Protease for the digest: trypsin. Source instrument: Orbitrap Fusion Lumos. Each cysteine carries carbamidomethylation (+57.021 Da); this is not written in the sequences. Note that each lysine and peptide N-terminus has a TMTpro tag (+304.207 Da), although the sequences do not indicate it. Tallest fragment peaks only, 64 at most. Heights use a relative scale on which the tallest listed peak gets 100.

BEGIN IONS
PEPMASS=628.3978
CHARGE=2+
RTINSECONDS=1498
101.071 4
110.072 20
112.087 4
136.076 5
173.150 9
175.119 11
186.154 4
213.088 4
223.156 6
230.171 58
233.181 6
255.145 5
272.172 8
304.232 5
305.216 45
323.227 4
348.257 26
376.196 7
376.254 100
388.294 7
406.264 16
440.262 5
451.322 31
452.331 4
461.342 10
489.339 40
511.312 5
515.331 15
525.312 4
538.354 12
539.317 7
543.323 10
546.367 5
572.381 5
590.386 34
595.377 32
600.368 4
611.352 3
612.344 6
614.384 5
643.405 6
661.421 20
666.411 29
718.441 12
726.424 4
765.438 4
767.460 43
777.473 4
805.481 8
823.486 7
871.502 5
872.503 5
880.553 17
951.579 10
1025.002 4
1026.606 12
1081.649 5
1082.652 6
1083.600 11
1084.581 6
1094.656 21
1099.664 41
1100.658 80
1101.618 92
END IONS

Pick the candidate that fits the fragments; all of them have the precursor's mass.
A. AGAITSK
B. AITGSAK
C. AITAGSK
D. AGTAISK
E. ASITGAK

Selected: C, AITAGSK. Tally of matched b and y ions: 6 for A, 8 for B, 12 for C, 6 for D and 4 for E.

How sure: 0.99
Fragment assignments:
m/z 451.322: y1
m/z 538.354: y2
m/z 595.377: y3
m/z 666.411: y4
m/z 767.460: y5
m/z 880.553: y6
m/z 376.254: b1
m/z 489.339: b2
m/z 590.386: b3
m/z 661.421: b4
m/z 718.441: b5
m/z 805.481: b6
m/z 572.381: b3-18
m/z 643.405: b4-18
m/z 348.257: a1
m/z 461.342: a2
m/z 305.216: intact tag